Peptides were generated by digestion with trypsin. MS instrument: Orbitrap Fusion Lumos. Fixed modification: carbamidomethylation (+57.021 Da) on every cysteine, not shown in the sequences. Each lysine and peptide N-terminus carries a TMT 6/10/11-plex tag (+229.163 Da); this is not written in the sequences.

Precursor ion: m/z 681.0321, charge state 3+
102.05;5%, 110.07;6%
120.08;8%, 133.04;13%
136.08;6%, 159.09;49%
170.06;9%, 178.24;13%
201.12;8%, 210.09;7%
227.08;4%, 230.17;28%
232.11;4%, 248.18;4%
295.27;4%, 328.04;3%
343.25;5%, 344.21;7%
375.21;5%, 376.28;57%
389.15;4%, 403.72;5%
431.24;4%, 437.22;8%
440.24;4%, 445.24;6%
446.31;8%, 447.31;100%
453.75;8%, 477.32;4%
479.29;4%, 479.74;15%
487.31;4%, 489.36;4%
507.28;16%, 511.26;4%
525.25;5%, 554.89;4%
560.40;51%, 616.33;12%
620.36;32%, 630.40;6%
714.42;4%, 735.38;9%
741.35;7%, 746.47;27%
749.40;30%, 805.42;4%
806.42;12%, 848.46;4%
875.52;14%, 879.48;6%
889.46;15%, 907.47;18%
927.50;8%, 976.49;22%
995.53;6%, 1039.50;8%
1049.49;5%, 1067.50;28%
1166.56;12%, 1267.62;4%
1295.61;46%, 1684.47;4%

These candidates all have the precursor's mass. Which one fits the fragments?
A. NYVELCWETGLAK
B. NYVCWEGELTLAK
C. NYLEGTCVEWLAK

Result: C, NYLEGTCVEWLAK. The matched b and y ions number 7 for A, 5 for B and 14 for C.

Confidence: 0.99
Peaks accounted for: 102.05 (imm(E)), 133.04 (imm(C(cam))), 136.08 (imm(Y)), 159.09 (imm(W)), 230.17 (whole tag), 344.21 (b1), 376.28 (y1), 389.15 (internal CVE), 447.31 (y2), 507.28 (b2), 560.40 (y3), 620.36 (b3), 746.47 (y4), 749.40 (b4), 806.42 (b5), 875.52 (y5), 879.48 (a6), 889.46 (b6-18), 907.47 (b6), 1039.50 (a7), 1049.49 (b7-18), 1067.50 (b7), 1166.56 (b8), 1267.62 (a9), 1295.61 (b9)